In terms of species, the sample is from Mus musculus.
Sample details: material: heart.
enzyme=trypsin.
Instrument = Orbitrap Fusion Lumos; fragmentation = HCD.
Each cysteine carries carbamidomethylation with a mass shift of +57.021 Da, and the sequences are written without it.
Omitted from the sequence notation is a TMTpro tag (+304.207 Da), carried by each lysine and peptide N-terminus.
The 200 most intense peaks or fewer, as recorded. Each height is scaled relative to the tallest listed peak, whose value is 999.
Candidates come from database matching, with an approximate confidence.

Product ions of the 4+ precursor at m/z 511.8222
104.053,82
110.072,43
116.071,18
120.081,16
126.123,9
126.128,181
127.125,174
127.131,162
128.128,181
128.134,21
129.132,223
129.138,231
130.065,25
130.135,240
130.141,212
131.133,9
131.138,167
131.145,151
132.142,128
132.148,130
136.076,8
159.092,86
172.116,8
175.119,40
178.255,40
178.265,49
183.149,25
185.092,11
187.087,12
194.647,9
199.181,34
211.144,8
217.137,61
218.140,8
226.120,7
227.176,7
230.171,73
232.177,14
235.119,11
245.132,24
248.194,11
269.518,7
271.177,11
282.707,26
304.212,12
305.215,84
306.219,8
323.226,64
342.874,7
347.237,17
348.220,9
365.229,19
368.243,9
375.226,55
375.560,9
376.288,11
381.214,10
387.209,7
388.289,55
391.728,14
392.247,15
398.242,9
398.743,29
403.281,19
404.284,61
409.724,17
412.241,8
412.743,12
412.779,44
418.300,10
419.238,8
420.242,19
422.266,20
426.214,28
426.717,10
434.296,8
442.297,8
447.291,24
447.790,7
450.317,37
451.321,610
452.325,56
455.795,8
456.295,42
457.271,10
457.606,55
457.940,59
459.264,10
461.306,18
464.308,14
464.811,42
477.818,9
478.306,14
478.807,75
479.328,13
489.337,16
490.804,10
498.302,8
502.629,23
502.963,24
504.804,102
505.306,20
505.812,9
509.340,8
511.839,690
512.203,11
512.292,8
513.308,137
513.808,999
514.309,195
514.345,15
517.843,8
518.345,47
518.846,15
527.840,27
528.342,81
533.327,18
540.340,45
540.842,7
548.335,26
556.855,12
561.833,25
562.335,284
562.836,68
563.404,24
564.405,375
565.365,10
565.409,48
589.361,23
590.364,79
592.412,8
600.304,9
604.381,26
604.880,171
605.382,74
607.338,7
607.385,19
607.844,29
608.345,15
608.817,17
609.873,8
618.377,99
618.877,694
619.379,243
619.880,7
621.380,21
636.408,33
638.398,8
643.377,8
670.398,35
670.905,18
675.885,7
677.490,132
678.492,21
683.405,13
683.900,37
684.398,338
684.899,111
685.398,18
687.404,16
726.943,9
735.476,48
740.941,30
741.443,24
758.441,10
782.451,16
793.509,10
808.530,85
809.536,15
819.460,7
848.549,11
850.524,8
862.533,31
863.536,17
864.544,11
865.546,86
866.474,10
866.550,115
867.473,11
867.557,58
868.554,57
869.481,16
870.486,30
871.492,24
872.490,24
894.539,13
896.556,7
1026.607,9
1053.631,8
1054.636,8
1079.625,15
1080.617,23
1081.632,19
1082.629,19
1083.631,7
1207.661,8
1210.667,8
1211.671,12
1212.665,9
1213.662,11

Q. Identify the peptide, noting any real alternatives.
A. SKSDPIMLLK
Match confidence: near certain, 99%

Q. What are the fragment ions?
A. 451.321 = y1+, 564.405 = y2+, 282.707 = y2++, 677.490 = y3+, 808.530 = y4+, 461.306 = y5++, 392.247 = b1+, 412.779 = b2++, 456.295 = b3++, 1026.607 = b4+, 513.808 = b4++, 562.335 = b5++, 618.877 = b6++, 684.398 = b7++, 740.941 = b8++, 434.296 = y1-NH3+, 447.291 = b3-H2O++, 504.804 = b4-H2O++, 609.873 = b6-H2O++, 675.885 = b7-NH3++, 183.149 = int(PI-CO), 199.181 = int(LL-CO), 211.144 = int(PI), 217.137 = int(IM-CO), 227.176 = int(LL), 245.132 = int(IM), 104.053 = imm. M, 305.215 = intact tag, 126.123 = reporter ion, 126.128 = reporter ion, 127.125 = reporter ion, 127.131 = reporter ion, 128.128 = reporter ion, 128.134 = reporter ion, 129.132 = reporter ion, 129.138 = reporter ion, 130.135 = reporter ion, 130.141 = reporter ion, 131.133 = reporter ion, 131.138 = reporter ion, 131.145 = reporter ion, 132.142 = reporter ion, 132.148 = reporter ion, 218.140 = int(IM-CO) 13C, 306.219 = intact tag 13C, 447.790 = b3-H2O++ 13C, 452.325 = y1+ 13C, 505.306 = b4-H2O++ 13C, 505.812 = b4-H2O++ 13C2, 514.309 = b4++ 13C, 562.836 = b5++ 13C, 565.409 = y2+ 13C, 619.379 = b6++ 13C, 619.880 = b6++ 13C2, 678.492 = y3+ 13C, 684.899 = b7++ 13C, 685.398 = b7++ 13C2, 741.443 = b8++ 13C, 809.536 = y4+ 13C

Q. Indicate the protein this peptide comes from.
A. Pyruvate dehydrogenase E1 component subunit alpha, somatic form, mitochondrial (Pdha1, P35486), residues 312 to 321.

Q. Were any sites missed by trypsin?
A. Total missed: 1 (after K2).

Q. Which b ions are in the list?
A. b1, b2, b3, b4, b5, b6, b7 and b8.